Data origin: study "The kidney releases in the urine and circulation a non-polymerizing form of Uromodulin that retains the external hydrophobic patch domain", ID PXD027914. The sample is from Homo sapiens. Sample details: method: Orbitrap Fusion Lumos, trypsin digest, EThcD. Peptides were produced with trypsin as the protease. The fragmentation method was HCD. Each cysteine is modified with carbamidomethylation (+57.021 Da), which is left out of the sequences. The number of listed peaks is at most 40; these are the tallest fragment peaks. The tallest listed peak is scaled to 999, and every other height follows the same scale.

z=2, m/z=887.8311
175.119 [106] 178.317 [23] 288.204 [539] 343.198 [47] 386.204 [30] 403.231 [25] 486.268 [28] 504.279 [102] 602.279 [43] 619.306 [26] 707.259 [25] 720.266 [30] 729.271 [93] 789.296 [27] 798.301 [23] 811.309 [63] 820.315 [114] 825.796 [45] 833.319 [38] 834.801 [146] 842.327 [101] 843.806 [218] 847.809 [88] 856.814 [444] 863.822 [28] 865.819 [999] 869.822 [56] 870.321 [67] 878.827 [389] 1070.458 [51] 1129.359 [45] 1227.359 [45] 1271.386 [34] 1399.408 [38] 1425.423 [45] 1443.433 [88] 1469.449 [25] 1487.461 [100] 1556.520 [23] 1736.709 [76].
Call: STEYGEGYACDTDLR with a calcium ion in place of two protons (+37.947 Da) (unlocalised)
Probability correct: 90%
From protein: Uromodulin (UMOD, P07911); Protein positions: 186-200; Species: Homo sapiens; Observed mass: 1773.648 Da
Interpreted peaks:
175.119 [106](y1) 178.317 [23](unassigned) 288.204 [539](y2) 343.198 [47](unassigned) 386.204 [30](y3-NH3) 403.231 [25](y3) 486.268 [28](y4-H2O) 504.279 [102](y4) 602.279 [43](y5-NH3) 619.306 [26](y5) 707.259 [25](unassigned) 720.266 [30](y12-H2O²⁺) 729.271 [93](y12²⁺) 789.296 [27](unassigned) 798.301 [23](unassigned) 811.309 [63](unassigned) 820.315 [114](unassigned) 825.796 [45](unassigned) 833.319 [38](unassigned) 834.801 [146](unassigned) 842.327 [101](unassigned) 843.806 [218](unassigned) 847.809 [88](unassigned) 856.814 [444](unassigned) 863.822 [28](unassigned) 865.819 [999](unassigned) 869.822 [56](unassigned) 870.321 [67](unassigned) 878.827 [389](parent-H2O²⁺) 1070.458 [51](y9) 1129.359 [45](unassigned) 1227.359 [45](unassigned) 1271.386 [34](b11) 1399.408 [38](unassigned) 1425.423 [45](unassigned) 1443.433 [88](unassigned) 1469.449 [25](b13-H2O) 1487.461 [100](b13) 1556.520 [23](unassigned) 1736.709 [76](unassigned).